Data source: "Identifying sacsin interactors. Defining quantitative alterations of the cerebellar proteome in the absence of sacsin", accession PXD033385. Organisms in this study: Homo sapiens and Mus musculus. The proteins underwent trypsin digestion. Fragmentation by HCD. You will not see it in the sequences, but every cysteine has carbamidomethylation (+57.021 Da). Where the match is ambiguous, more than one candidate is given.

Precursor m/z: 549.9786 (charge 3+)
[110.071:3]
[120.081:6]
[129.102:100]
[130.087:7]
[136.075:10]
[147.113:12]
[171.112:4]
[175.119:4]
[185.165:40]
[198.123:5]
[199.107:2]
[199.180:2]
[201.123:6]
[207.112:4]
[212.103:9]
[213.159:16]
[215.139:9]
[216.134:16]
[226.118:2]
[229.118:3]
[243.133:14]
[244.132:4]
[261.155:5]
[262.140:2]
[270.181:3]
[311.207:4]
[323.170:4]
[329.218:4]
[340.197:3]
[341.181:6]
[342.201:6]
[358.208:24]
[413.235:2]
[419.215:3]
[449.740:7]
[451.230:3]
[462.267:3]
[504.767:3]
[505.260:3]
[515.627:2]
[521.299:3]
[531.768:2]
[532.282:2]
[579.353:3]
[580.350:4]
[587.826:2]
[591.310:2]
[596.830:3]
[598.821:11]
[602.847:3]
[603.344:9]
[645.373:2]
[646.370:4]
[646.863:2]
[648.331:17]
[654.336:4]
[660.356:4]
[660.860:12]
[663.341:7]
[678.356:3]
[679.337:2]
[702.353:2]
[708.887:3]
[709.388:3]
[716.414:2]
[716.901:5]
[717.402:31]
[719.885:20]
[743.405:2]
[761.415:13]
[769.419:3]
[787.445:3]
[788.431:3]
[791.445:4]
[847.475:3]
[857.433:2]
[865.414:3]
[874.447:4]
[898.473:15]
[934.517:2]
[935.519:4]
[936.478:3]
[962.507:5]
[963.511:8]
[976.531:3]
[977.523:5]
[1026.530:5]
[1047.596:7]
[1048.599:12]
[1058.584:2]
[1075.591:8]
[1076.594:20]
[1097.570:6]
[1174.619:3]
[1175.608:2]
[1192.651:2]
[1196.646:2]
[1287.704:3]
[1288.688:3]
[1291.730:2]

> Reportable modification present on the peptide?
None to report.

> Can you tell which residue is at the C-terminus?
Residue: lysine (K).

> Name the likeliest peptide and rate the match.
1) SKLDFLRPFSVPNK [99%]

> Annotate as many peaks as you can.
129.10 = y1-H2O; 358.21 = y3; 216.13 = b2; 147.11 = y1; 130.09 = y1-NH3; 341.18 = y3-NH3; 120.08 = immonium F; 261.16 = y2; 198.12 = b2-H2O; 716.90 = y12(2+); 244.13 = y2-NH3; 329.22 = b3; 660.36 = y11(2+); 311.21 = b3-H2O; 602.85 = y10(2+); 340.20 = y3-H2O; 788.43 = y7; 1174.62 = b10-NH3; 199.11 = b2-NH3; 591.31 = b5
Another precursor seems to contribute: LVLEVAQHLGESTVR/3 at m/z 550.98, with 175.12 = y1; 213.16 = b2; 462.27 = y4; 648.33 = y6; 761.42 = y7; 898.47 = y8; 1026.53 = y9; 1097.57 = y10